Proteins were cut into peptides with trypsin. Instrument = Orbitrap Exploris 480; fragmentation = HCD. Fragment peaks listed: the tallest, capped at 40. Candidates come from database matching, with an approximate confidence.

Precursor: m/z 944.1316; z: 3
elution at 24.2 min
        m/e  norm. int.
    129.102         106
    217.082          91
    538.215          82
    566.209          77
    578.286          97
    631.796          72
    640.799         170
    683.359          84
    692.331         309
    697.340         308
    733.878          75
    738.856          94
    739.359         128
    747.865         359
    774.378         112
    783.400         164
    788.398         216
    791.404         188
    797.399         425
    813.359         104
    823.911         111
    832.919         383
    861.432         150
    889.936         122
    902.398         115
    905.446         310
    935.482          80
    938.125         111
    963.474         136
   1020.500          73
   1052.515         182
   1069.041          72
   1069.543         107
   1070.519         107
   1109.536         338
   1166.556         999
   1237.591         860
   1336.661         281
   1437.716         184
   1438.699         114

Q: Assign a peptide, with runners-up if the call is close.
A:
1. TDEGYKHASKYLTVAGGFNVNSTSQR, secure, 99%

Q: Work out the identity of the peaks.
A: y11 at 1166.556 | y12 at 1237.591 | b14++ at 797.399 | b15++ at 832.919 | b13++ at 747.865 | y10 at 1109.536 | y8 at 905.446 | y6 at 692.331 | b12++ at 697.340 | y13 at 1336.661 | b14-H2O++ at 788.398 | y7 at 791.404 | y14 at 1437.716 | y9 at 1052.515 | b11++ at 640.799 | b16++ at 861.432 | b18++ at 963.474 | b13-NH3++ at 739.359 | b17++ at 889.936 | b8 at 902.398 | y7-NH3 at 774.378 | precursor-H2O+++ at 938.125 | b15-H2O++ at 823.911 | y20++ isotope at 1069.543 | b7-H2O at 813.359 | y5 at 578.286 | b13-H2O++ at 738.856 | b2 at 217.082 | a5 at 538.215 | b5 at 566.209 | b19++ at 1020.500 | b11-H2O++ at 631.796 | y20++ at 1069.041

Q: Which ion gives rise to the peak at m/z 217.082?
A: m/z 217.082 = b2; the first 2 residues (TD), charge 1+.